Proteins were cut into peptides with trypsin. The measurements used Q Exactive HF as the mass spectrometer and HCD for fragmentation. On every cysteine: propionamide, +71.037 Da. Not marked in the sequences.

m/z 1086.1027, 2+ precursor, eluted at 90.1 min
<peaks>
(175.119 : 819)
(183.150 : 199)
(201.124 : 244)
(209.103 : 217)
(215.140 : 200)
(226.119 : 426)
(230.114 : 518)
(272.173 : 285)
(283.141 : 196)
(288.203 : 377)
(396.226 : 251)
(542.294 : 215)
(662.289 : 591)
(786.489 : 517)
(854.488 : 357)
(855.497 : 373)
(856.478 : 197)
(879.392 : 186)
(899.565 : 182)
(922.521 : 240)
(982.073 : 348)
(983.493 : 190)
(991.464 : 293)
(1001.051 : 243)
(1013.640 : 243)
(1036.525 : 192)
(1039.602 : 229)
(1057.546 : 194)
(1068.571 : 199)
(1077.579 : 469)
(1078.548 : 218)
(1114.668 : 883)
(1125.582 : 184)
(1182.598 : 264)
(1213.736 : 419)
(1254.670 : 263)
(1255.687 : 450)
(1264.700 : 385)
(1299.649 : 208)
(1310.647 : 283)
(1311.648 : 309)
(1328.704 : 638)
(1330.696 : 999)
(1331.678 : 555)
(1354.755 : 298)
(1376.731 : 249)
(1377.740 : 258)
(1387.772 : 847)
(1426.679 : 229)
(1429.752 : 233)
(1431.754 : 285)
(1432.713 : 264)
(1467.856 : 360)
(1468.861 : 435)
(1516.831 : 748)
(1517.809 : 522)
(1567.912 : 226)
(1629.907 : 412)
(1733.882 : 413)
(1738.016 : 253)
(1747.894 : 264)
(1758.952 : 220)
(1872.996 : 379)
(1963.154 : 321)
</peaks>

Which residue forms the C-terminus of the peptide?
It is arginine (R).

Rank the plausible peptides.
GIKNELECVTNISLANIIR
Confidence: high, 99%

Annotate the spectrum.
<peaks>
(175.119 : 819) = y(1)+
(183.150 : 199) = n/a
(201.124 : 244) = n/a
(209.103 : 217) = n/a
(215.140 : 200) = n/a
(226.119 : 426) = n/a
(230.114 : 518) = n/a
(272.173 : 285) = n/a
(283.141 : 196) = n/a
(288.203 : 377) = y(2)+
(396.226 : 251) = b(4)-NH3+
(542.294 : 215) = b(5)+
(662.289 : 591) = n/a
(786.489 : 517) = y(7)+
(854.488 : 357) = n/a
(855.497 : 373) = n/a
(856.478 : 197) = n/a
(879.392 : 186) = n/a
(899.565 : 182) = y(8)+
(922.521 : 240) = n/a
(982.073 : 348) = n/a
(983.493 : 190) = n/a
(991.464 : 293) = n/a
(1001.051 : 243) = y(17)++
(1013.640 : 243) = n/a
(1036.525 : 192) = n/a
(1039.602 : 229) = n/a
(1057.546 : 194) = b(9)+
(1068.571 : 199) = n/a
(1077.579 : 469) = precursor-NH3++
(1078.548 : 218) = n/a
(1114.668 : 883) = y(10)+
(1125.582 : 184) = n/a
(1182.598 : 264) = n/a
(1213.736 : 419) = y(11)+
(1254.670 : 263) = n/a
(1255.687 : 450) = n/a
(1264.700 : 385) = n/a
(1299.649 : 208) = n/a
(1310.647 : 283) = n/a
(1311.648 : 309) = n/a
(1328.704 : 638) = n/a
(1330.696 : 999) = n/a
(1331.678 : 555) = n/a
(1354.755 : 298) = n/a
(1376.731 : 249) = n/a
(1377.740 : 258) = n/a
(1387.772 : 847) = y(12)+
(1426.679 : 229) = n/a
(1429.752 : 233) = n/a
(1431.754 : 285) = n/a
(1432.713 : 264) = n/a
(1467.856 : 360) = n/a
(1468.861 : 435) = n/a
(1516.831 : 748) = y(13)+
(1517.809 : 522) = n/a
(1567.912 : 226) = n/a
(1629.907 : 412) = y(14)+
(1733.882 : 413) = n/a
(1738.016 : 253) = n/a
(1747.894 : 264) = n/a
(1758.952 : 220) = y(15)+
(1872.996 : 379) = y(16)+
(1963.154 : 321) = n/a
</peaks>

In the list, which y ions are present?
y1, y2, y7, y8, y10, y11, y12, y13, y14, y15, y16 and y17.

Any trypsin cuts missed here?
Total missed: 1 (after K3).

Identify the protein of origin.
Actin-binding protein WASF1 (WASF1, Q92558), residues 21 to 39.

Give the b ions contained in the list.
b5 and b9.